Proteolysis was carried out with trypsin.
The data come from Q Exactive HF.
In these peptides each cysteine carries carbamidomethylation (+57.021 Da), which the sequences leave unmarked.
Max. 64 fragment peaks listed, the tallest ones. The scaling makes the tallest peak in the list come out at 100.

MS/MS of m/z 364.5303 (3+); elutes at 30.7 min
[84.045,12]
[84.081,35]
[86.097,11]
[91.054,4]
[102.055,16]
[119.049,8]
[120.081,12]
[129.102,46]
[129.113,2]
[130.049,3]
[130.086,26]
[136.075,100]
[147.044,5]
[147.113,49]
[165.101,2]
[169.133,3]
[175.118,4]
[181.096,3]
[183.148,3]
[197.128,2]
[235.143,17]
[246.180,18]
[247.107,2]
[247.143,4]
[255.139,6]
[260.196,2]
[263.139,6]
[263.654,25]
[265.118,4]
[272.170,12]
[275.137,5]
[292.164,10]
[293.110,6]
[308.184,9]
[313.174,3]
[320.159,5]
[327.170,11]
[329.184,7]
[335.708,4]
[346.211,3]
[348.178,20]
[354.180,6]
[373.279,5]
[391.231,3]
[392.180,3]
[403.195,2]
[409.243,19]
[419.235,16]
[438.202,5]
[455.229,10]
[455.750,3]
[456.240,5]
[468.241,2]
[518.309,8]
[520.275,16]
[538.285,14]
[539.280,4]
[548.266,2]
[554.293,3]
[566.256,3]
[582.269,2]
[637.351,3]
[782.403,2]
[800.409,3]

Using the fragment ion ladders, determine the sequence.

Precursor m/z = 364.5303, charge = 3+, neutral mass = 1090.569 Da.

y series, read from the C-terminus, beginning at water plus a proton (19.018):
y1 147.113: +128.095 = K
y2 246.180: +99.067 = V
y3 409.243: +163.063 = Y
y4 538.285: +129.042 = E
y5 637.351: +99.066 = V
y6 800.409: +163.058 = Y
Interval from the last y ion to the full peptide (MH+): 291.17 = possibly K + Y

b ladder as read from the N-terminus, with a proton (1.007) as the base:
b2 292.164: +291.157 = possibly K + Y
b3 455.229: +163.065 = Y
b4 554.293: +99.064 = V

The steps fix {291.157}YVEYVK, where a mass stands for residues that they leave open.

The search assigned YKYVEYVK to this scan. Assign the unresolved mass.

291.157 Da is YK, whose residues add up to 291.158.
Peptide mass: 1090.570 Da (calculated).

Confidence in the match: confident, 99%
Ions assigned:
84.045 → Imm-E-18
84.081 → Imm-K-17
102.055 → Imm-E
129.102 → y1-18
130.086 → y1-17
136.075 → Imm-Y
147.113 → y1
235.143 → int YV-28
246.180 → y2
263.139 → int YV
265.118 → int EY-28
275.137 → b2-17
292.164 → b2
293.110 → int EY
391.231 → y3-18
392.180 → int YVE
409.243 → y3
438.202 → b3-17
455.229 → b3
455.750 → y7-18^2
456.240 → y7-17^2
520.275 → y4-18
538.285 → y4
554.293 → b4
637.351 → y5
782.403 → y6-18
800.409 → y6